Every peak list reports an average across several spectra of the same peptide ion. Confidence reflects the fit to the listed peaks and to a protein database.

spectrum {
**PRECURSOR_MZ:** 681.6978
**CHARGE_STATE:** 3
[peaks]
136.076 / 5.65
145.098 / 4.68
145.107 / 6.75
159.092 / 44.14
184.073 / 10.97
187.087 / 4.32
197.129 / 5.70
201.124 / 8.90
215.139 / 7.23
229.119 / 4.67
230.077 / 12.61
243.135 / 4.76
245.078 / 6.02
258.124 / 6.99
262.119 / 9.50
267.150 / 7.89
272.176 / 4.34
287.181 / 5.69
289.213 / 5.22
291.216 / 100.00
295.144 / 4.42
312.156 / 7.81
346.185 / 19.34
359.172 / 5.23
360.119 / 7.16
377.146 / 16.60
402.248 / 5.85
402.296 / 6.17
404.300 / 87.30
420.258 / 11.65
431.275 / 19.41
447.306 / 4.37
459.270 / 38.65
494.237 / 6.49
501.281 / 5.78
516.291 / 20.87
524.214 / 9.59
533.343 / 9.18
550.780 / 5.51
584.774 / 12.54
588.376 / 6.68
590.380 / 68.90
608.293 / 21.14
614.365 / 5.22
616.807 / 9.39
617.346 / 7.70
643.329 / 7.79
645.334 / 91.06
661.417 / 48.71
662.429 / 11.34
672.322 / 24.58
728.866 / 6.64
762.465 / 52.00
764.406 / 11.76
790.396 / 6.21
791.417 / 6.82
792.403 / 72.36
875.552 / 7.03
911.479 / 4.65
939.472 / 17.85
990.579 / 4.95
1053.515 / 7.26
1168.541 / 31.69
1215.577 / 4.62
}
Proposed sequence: (itraq4)-SNIGEFFNDLTAWLK(itraq4) - 0.99
Calculated mass: 2042.0717 Da | Cleavages seen: 13 of 14
Identified fragments: 145.107 (whole tag); 159.092 (W immonium); 197.129 (int(LT-H2O)); 201.124 (int(DL-CO)); 215.139 (int(LT)); 229.119 (int(DL)); 230.077 (int(ND)); 258.124 (int(AW)); 262.119 (int(FN)); 267.150 (int(FF-CO)); 287.181 (y3-NH3²⁺); 291.216 (y1); 295.144 (int(FF)); 346.185 (b2); 359.172 (int(TAW)); 377.146 (int(FND)); 404.300 (y2); 431.275 (a3); 459.270 (b3); 516.291 (b4); 524.214 (int(FFND)); 590.380 (y3); 617.346 (y9-H2O²⁺); 645.334 (b5); 661.417 (y4); 662.429 (y4+i); 762.465 (y5); 764.406 (y11²⁺); 792.403 (b6); 875.552 (y6); 911.479 (a7); 939.472 (b7); 990.579 (y7); 1053.515 (b8); 1168.541 (b9)

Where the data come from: Organism(s): Plasmodium falciparum. Ion dissociation was performed by HCD.